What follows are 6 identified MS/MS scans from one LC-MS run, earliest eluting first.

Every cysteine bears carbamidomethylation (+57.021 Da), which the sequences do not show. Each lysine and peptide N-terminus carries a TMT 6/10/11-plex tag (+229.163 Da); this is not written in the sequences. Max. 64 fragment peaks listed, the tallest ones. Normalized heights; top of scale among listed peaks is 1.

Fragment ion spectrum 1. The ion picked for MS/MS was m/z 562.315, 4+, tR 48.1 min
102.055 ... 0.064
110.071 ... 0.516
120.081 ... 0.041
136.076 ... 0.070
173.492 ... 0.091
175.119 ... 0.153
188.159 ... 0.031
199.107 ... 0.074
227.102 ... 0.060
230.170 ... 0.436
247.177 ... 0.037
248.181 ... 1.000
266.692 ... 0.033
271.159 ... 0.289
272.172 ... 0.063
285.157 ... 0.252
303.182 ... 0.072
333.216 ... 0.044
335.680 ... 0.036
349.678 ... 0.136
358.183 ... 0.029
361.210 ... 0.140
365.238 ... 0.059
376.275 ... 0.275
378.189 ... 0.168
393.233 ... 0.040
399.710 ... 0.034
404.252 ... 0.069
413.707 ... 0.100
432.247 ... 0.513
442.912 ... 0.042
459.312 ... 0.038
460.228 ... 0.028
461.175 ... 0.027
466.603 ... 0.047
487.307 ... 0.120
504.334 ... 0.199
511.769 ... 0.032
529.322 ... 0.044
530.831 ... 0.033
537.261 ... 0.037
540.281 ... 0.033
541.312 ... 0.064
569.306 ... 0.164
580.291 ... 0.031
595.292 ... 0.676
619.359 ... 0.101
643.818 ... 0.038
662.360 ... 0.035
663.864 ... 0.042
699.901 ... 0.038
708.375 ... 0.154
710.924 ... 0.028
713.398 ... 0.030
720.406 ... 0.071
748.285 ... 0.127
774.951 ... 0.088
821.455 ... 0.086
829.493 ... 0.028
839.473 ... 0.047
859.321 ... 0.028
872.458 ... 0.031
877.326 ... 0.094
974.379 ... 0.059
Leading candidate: MHAEQIRCKSGNK
Estimated confidence: 85%
Modified residues: only the fixed ones
Bond coverage: 5 of 12
Assigned peaks: y1 at 376.275, y8++ at 710.924, y9++ at 774.951, y10++ at 839.473, b1 at 361.210, b3 at 569.306, b3++ at 285.157, b4++ at 349.678, b5++ at 413.707, a1 at 333.216, a3 at 541.312, imm(E) at 102.055, imm(H) at 110.071, intact tag at 230.170

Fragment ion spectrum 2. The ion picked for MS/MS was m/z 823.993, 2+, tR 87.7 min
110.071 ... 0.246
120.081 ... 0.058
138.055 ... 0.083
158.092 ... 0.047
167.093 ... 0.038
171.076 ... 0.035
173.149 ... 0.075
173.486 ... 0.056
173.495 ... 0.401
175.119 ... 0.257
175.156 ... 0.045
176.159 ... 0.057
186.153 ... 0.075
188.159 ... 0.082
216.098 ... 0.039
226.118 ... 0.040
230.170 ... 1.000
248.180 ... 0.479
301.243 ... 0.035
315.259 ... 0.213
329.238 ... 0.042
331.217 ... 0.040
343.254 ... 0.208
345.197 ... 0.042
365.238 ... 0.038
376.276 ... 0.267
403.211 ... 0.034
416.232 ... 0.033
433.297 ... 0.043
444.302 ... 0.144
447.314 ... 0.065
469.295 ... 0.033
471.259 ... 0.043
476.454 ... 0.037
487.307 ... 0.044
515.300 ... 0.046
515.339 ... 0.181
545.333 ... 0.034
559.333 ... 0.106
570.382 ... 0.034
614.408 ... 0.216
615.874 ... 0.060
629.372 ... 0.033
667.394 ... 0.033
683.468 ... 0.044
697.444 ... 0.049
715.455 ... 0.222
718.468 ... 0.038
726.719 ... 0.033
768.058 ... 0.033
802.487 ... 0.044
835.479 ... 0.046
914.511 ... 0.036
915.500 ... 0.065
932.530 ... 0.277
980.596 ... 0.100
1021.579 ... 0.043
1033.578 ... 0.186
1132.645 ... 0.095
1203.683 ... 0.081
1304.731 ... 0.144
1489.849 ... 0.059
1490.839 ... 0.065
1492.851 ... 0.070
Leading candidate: ITAVTPPAHLIER
Estimated confidence: 99%
Modified residues: only the fixed ones
Bond coverage: 10 of 12
Assigned peaks: y1 at 175.119, y5 at 667.394, y7 at 835.479, y8 at 932.530, y9 at 1033.578, y10 at 1132.645, y11 at 1203.683, y12 at 1304.731, b1 at 343.254, b2 at 444.302, b3 at 515.339, b4 at 614.408, b5 at 715.455, b8 at 980.596, b9++ at 559.333, b10++ at 615.874, y1-NH3 at 158.092, y8-H2O at 914.511, y8-NH3 at 915.500, b5-H2O at 697.444, a1 at 315.259, internal-PPAH at 403.211, internal-PPAHLI at 629.372, imm(H) at 110.071, intact tag at 230.170

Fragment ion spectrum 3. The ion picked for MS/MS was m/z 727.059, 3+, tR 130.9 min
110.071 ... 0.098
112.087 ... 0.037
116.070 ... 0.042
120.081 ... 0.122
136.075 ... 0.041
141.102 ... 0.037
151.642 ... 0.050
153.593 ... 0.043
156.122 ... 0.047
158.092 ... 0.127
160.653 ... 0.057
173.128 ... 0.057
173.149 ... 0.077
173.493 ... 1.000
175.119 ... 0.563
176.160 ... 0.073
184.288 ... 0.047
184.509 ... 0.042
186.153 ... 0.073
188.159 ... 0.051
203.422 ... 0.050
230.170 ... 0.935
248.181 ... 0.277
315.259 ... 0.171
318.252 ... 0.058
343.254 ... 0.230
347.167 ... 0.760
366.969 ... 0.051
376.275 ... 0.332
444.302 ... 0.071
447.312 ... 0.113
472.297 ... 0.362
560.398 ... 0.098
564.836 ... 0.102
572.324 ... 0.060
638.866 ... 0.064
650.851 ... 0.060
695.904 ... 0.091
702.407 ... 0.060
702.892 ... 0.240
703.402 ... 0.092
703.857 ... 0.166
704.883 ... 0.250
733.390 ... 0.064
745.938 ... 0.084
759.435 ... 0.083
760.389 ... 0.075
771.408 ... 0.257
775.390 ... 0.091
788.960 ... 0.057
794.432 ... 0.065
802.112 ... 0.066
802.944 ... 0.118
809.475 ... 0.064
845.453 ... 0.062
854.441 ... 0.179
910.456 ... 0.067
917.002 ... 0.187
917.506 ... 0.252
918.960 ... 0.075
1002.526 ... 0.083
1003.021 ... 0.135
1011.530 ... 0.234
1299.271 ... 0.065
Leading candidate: LEPSDKFEISIDGDR
Estimated confidence: 99%
Modified residues: only the fixed ones
Bond coverage: 9 of 14
Assigned peaks: y1 at 175.119, y3 at 347.167, y7 at 775.390, y10++ at 704.883, y13++ at 854.441, y14++ at 918.960, b1 at 343.254, b2 at 472.297, b5 at 771.408, b6++ at 564.836, b8++ at 702.892, b9++ at 759.435, b10++ at 802.944, b12++ at 917.002, b14++ at 1003.021, y1-NH3 at 158.092, y14-NH3++ at 910.456, b10-NH3++ at 794.432, a1 at 315.259, a2 at 444.302, imm(R-NH3) at 112.087, imm(F) at 120.081, intact tag at 230.170, b12++ iso1 at 917.506

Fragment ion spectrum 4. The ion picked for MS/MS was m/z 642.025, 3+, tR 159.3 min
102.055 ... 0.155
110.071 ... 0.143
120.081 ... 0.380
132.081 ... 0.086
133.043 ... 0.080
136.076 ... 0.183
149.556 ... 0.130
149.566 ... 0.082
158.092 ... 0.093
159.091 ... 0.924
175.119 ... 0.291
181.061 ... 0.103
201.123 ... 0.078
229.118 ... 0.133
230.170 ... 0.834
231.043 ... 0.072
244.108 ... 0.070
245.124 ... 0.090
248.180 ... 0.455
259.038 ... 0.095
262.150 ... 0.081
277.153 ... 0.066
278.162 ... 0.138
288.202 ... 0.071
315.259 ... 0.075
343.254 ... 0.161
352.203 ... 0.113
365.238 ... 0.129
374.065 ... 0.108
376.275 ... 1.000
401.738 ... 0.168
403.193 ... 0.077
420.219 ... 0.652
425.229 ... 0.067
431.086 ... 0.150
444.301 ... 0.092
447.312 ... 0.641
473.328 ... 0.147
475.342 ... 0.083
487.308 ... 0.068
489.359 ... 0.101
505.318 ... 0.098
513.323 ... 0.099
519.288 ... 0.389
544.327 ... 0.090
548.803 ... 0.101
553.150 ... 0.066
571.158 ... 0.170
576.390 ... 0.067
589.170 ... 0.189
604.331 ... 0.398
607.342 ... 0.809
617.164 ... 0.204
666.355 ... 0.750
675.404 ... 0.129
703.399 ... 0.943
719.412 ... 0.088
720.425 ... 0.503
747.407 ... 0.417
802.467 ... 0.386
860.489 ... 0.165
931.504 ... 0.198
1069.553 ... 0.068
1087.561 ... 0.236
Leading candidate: LTCVVESSVLCAK
Estimated confidence: 99%
Modified residues: only the fixed ones
Bond coverage: 10 of 12
Assigned peaks: y1 at 376.275, y2 at 447.312, y3 at 607.342, y4 at 720.425, b1 at 343.254, b2 at 444.301, b3 at 604.331, b4 at 703.399, b5 at 802.467, b6 at 931.504, y4-NH3++ at 352.203, y5-NH3++ at 401.738, b8-H2O at 1087.561, a1 at 315.259, a4 at 675.404, imm(E) at 102.055, imm(C(cam)) at 133.043, intact tag at 230.170

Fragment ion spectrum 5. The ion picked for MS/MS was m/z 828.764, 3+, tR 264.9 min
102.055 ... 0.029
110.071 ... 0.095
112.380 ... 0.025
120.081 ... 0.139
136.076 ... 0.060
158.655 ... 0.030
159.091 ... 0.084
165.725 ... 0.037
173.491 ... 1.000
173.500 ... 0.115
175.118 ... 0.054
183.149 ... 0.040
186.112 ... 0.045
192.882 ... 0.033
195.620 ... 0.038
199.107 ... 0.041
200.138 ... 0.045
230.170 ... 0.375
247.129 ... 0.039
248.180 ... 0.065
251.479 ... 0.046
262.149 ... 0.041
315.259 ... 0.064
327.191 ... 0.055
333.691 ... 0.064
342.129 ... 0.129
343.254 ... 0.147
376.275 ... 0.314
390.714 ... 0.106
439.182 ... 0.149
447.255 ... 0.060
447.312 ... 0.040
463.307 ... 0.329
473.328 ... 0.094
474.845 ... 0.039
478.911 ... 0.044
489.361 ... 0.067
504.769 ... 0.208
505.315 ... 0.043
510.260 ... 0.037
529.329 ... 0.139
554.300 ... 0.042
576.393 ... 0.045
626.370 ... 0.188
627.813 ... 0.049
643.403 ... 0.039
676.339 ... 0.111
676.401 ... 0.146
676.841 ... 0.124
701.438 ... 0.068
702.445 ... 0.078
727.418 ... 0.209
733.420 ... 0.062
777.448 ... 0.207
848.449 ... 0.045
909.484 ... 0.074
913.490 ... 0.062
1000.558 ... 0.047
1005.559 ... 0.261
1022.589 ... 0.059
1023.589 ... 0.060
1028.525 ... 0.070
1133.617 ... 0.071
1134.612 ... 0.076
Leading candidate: LWFTLDQPPEDWTYSK
Estimated confidence: 99%
Modified residues: only the fixed ones
Bond coverage: 13 of 15
Assigned peaks: y1 at 376.275, y2 at 463.307, y3 at 626.370, y4 at 727.418, y5 at 913.490, y6 at 1028.525, y8++ at 627.813, y9++ at 676.339, b1 at 343.254, b2 at 529.329, b3 at 676.401, b4 at 777.448, b6 at 1005.559, b7 at 1133.617, a1 at 315.259, internal-PED at 342.129, internal-PPED at 439.182, imm(E) at 102.055, imm(F) at 120.081, imm(Y) at 136.076, imm(W) at 159.091, intact tag at 230.170, y9++ iso1 at 676.841, b7 iso1 at 1134.612

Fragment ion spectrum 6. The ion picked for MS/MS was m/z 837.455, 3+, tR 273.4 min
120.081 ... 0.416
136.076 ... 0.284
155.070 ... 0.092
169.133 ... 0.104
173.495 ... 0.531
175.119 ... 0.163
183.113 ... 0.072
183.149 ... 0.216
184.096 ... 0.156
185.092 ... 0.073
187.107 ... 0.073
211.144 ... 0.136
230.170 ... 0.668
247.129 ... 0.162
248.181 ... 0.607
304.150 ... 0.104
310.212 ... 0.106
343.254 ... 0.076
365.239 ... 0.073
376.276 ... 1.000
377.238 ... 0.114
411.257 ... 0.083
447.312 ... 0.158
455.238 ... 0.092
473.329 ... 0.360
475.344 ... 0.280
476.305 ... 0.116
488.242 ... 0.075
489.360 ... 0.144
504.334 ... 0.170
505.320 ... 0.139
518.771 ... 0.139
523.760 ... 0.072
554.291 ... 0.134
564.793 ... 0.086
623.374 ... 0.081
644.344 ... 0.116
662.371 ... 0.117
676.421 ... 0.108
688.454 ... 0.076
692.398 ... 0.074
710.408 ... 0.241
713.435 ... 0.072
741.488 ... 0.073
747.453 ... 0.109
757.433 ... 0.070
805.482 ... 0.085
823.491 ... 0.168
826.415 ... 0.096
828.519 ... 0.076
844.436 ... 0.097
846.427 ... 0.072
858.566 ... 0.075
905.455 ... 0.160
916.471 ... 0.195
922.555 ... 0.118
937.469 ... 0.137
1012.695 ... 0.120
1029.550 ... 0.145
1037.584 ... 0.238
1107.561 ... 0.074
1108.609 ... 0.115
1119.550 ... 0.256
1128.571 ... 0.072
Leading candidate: YM(ox)GSGPVVAMVWEGLNVVK
Estimated confidence: 90%
Modified residues: oxidation on M2
Bond coverage: 6 of 18
Assigned peaks: y1 at 376.276, y2 at 475.344, y4 at 688.454, y6 at 858.566, b7 at 937.469, b9 at 1107.561, a1 at 365.239, imm(Y) at 136.076, intact tag at 230.170

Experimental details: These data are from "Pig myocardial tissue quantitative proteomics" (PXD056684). The sample was obtained from Sus scrofa domesticus. The study asks how low cumulative doses of doxorubicin affect the myocardium of pigs with pre-existing left ventricular pressure overload from aortic banding. Sixteen pigs were split into control, doxorubicin, banding and banding plus doxorubicin groups, and the heart tissue was analysed by TMT10plex quantitative proteomics, with groups mixed within each multiplex run. Myocardial proteins were digested with trypsin on 30K filters and labelled with TMT10plex. Peptides were separated on a 50 cm C18 nano-column with a 300 min gradient and analysed on an Orbitrap Fusion by DDA with HCD fragmentation. The sample: strain: Large White; material: myocardial tissue. The protease used was trypsin. Run on Orbitrap Fusion, fragmented with HCD.